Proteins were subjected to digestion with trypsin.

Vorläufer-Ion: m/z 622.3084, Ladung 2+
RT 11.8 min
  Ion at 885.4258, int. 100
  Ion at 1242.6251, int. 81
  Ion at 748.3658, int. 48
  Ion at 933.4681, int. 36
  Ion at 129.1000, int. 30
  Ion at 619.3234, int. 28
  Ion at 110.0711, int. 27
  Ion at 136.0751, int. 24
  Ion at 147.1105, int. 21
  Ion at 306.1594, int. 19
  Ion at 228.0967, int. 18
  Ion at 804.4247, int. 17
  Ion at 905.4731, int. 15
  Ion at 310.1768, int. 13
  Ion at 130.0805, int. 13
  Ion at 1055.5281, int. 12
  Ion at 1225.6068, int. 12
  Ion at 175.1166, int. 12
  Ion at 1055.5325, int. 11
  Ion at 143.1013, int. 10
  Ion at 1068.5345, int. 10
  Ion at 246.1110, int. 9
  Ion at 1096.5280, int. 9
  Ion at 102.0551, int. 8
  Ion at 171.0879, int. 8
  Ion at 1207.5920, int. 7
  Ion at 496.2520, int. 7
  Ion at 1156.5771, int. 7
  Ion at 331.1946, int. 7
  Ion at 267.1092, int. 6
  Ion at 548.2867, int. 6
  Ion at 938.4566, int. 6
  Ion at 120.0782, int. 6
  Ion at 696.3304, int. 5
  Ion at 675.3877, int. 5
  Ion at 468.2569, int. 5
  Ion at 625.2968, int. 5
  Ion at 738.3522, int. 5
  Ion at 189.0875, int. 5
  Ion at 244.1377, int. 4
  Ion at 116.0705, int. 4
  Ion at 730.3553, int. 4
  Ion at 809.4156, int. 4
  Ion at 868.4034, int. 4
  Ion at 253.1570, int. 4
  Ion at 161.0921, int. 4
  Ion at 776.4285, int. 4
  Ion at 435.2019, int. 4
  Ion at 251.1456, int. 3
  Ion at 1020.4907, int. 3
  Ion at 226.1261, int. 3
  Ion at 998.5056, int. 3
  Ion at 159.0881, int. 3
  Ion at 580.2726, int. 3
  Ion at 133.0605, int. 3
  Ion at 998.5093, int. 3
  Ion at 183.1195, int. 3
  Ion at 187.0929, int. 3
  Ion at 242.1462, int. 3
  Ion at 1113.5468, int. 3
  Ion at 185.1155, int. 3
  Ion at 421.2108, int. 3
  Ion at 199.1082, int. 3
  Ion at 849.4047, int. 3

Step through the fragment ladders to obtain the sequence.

Precursor neutral mass is 1242.602 Da (m/z 622.3084, charge state 2+).

y ions, from the C-terminus, starting at water plus a proton (19.018):
y1 175.1166: +156.0988 = R
y2 306.1594: +131.0428 = M
y3 435.2019: +129.0425 = E
y4 548.2867: +113.0848 = L/I
y5 619.3234: +71.0367 = A
y6 748.3658: +129.0424 = E
y7 885.4258: +137.0600 = H
y8 998.5093: +113.0835 = L/I
y9 1055.5281: +57.0188 = G
y10 1156.5771: +101.0490 = T
Going from the last y ion to the whole peptide (MH+): 87.03 = S

The b-ion series, read from the N-terminus, with a start of 1.007 (one proton):
b2 189.0875: +188.0802 = tentatively G + M, or S + T, order unknown
b3 246.1110: +57.0235 = G
b5 496.2520: +250.1410 = tentatively H + L/I, order unknown
b6 625.2968: +129.0448 = E
b7 696.3304: +71.0336 = A
b8 809.4156: +113.0852 = L/I
b9 938.4566: +129.0410 = E
What is left from the last b ion to MH+ less water: 287.14 = tentatively M + R, or T + W, order unknown

Peptide match STGIHEALEMR; calc. mass 1242.603 Da. The ladders do not distinguish L from I.

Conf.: 99%
Ions assigned:
- imm E, 102.0551
- imm H, 110.0711
- a2, 161.0921
- y1, 175.1166
- b2, 189.0875
- b3-H2O, 228.0967
- b3, 246.1110
- HE internal, 267.1092
- y2, 306.1594
- y3, 435.2019
- a5, 468.2569
- b5, 496.2520
- y4, 548.2867
- y5, 619.3234
- b6, 625.2968
- b7, 696.3304
- y6-H2O, 730.3553
- y6, 748.3658
- b8, 809.4156
- y7-NH3, 868.4034
- y7, 885.4258
- b9, 938.4566
- y8, 998.5093
- y9, 1055.5281
- y10, 1156.5771